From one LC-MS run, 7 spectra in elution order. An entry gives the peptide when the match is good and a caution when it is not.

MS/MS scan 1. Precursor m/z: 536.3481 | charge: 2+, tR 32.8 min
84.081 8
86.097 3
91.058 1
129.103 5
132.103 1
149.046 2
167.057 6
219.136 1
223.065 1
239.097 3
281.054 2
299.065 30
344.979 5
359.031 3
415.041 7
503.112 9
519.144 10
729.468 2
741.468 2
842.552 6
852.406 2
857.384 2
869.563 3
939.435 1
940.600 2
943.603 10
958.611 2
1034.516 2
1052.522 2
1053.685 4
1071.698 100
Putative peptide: KTLERIKAI - 90%
Organism: Homo sapiens; Order not fixed by the main ion series: E4-I6
Ion assignments:
immonium K-17 84.081
immonium L/I 86.097
y1 132.103
y6 729.468
b6 741.468
y7 842.552
b7 869.563
b8 940.600
y8 943.603
p 1071.698

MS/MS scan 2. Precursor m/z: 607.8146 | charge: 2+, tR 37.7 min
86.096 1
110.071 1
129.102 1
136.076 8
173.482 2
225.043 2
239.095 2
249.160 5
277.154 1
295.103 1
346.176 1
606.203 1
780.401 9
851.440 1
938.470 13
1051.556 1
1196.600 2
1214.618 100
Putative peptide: YLSAPEREHL - 85%; YLSAHVPQVSN - 5%
Order not fixed by the main ion series: P5-L10
Ion assignments for the first candidate:
immonium L/I 86.096
immonium H 110.071
immonium Y 136.076
a2 249.160
b2 277.154
b3-18 346.176
y6 780.401
y7 851.440
y8 938.470
y9 1051.556
p 1214.618

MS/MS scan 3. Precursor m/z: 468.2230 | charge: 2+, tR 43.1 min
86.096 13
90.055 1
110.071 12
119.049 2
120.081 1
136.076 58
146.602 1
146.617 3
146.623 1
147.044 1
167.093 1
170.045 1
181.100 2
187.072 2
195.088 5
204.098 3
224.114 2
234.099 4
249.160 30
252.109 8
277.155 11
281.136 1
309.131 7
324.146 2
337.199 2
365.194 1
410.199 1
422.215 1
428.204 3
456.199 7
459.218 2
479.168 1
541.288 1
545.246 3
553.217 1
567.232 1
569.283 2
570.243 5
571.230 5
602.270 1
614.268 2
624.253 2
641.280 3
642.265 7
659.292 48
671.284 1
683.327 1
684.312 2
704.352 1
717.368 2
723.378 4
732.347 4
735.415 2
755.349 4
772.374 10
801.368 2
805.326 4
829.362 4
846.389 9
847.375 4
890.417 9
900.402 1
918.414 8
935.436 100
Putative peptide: YLGGHGFNA - 99%
Organism: Homo sapiens; Order not fixed by the main ion series: H5-F7
Ion assignments:
immonium L/I 86.096
y1 90.055
immonium H 110.071
immonium F 120.081
immonium Y 136.076
GH-28 internal 167.093
y2-17 187.072
GH internal 195.088
y2 204.098
a2 249.160
GGH internal 252.109
b2 277.155
GGHG internal 309.131
LGGH internal 365.194
HGFN internal 456.199
p-18(2+) 459.218
y5 545.246
y6 602.270
y7-17 642.265
y7 659.292
a7 704.352
b7 732.347
y8-17 755.349
y8 772.374
b8-17 829.362
b8 846.389
p 935.436

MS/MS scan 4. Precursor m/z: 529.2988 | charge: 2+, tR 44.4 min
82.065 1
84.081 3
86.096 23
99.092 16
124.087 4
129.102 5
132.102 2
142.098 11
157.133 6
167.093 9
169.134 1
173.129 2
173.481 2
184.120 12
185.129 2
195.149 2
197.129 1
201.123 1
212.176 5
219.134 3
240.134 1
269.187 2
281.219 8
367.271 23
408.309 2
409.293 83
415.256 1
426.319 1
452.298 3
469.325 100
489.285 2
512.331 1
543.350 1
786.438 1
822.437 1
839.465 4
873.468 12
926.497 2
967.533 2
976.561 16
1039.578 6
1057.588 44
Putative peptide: ALSNEKPVSL - 90%
Organism: Homo sapiens; Order not fixed by the main ion series: A1-L2, N4-E5, P7-V8
Ion assignments:
immonium K-17 84.081
immonium L/I 86.096
y1 132.102
a2 157.133
b2 185.129
y2-18 201.123
y2 219.134
y4 415.256
y5 543.350
y7 786.438
b8-17 822.437
b8 839.465
y8 873.468
b9 926.497
p 1057.588

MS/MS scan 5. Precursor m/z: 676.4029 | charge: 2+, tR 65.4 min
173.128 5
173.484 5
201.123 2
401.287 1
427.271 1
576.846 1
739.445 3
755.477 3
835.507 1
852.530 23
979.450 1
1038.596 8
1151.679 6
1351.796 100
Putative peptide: SLLGEPPKEIRL - 90%
Organism: Homo sapiens; Order not fixed by the main ion series: S1-L2, G4-E5, P7-E9, I10-L12
Ion assignments:
a2 173.128
b2 201.123
y3 401.287
y6 755.477
y7-17 835.507
y7 852.530
y9 1038.596
y10 1151.679
p 1351.796

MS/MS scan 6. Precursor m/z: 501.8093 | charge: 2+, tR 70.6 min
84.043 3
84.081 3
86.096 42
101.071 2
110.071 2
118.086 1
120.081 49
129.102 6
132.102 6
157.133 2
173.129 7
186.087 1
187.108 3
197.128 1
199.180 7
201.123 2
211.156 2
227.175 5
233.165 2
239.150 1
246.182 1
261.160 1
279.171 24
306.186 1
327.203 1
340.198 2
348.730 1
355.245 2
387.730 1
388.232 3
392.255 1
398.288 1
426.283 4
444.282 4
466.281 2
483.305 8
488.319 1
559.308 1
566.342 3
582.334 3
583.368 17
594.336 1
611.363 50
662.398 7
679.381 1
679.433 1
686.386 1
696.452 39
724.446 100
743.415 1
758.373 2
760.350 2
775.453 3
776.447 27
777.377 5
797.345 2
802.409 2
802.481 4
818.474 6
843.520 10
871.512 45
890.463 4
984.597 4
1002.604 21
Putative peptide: RVVAGQIFL - 99%
Organism: Homo sapiens; Order not fixed by the main ion series: R1-V3
Ion assignments:
immonium Q-17 84.043
immonium L/I 86.096
immonium Q 101.071
immonium F 120.081
y1 132.102
GQ internal 186.087
b2-17 239.150
y2-18 261.160
y2 279.171
b6(2+) 306.186
VVAG internal 327.203
b3 355.245
y3 392.255
a4 398.288
b4 426.283
b5-17 466.281
b5 483.305
a6 583.368
b6-17 594.336
b6 611.363
a7 696.452
b7 724.446
a8 843.520
b8 871.512
p 1002.604

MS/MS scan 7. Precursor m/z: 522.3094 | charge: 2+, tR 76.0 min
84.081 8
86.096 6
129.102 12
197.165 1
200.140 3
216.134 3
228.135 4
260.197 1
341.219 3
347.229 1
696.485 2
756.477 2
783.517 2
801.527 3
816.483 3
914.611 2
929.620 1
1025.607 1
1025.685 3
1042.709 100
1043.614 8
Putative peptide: NINDLKLTL - 50%; QVLLESNIK - 10%; another sequence or form - 40%
Ion assignments for the first candidate:
immonium K-17 84.081
immonium L/I 86.096
a2 200.140
b2 228.135
y7 816.483
p 1043.614

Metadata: The sample was taken from Homo sapiens. Sample details: run type: fraction series; strain: SK-N-MC expressing HLA-A*02:01; material: cells; health: Ewing sarcoma; treatment: untreated; extract: HLA class I peptides (bb7.2 immunoprecipitation); fraction: 6. The samples were not digested with a protease. The measurements were made on Orbitrap Fusion.